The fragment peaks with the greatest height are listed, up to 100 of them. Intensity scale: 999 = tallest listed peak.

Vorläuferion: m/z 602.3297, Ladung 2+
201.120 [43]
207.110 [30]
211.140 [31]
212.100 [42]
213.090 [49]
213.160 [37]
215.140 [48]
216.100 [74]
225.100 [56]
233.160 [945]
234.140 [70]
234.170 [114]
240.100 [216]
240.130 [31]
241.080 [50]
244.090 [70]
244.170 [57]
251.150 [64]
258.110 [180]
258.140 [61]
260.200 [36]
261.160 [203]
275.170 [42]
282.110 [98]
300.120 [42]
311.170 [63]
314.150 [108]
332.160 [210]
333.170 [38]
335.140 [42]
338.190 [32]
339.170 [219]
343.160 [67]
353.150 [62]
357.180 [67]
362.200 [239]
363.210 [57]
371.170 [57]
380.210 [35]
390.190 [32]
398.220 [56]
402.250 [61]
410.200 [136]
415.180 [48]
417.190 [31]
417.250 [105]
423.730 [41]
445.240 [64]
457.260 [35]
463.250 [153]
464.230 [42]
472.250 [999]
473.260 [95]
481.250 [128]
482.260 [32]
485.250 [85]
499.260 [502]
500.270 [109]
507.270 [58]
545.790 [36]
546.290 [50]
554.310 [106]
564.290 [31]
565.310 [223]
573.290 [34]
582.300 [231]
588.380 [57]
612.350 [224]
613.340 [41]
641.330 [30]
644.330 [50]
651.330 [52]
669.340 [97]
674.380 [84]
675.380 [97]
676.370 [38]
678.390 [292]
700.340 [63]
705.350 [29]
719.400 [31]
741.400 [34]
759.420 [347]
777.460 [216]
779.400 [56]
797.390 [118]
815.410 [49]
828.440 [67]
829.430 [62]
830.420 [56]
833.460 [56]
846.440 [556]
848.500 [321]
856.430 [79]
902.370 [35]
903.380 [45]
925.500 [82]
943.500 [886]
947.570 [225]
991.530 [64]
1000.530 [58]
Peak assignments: y2 (275.170) | y3 (362.200) | y4 (499.260) | y5 (612.350) | y6 (759.420) | y6++ (380.210) | y7 (846.440) | y7++ (423.730) | y8 (943.500) | y8++ (472.250) | y9++ (545.790) | b2 (261.160) | b4 (445.240) | y2-NH3 (258.140) | y4-H2O (481.250) | y6-H2O (741.400) | y7-H2O (828.440) | y7-NH3 (829.430) | y8-H2O (925.500) | y8-H2O++ (463.250) | a4 (417.250) | internal FPS-H2O (314.150) | internal FPS (332.160) | internal FIH (398.220) | internal SFIH (485.250) | internal PSFIH (582.300)
Putative peptide: LFPSFIHSQK 0.99
Modified residues: none | Calculated mass: 1202.6448 Da | Precursor error: +0.0 ppm | Explained intensity: 46% | Bonds covered: 8 of 9 | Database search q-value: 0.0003 | Order not shown by the fragments: Q9-K10

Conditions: Sampled organism(s): Rattus norvegicus. Digest: trypsin. Recorded on Q Exactive HF-X.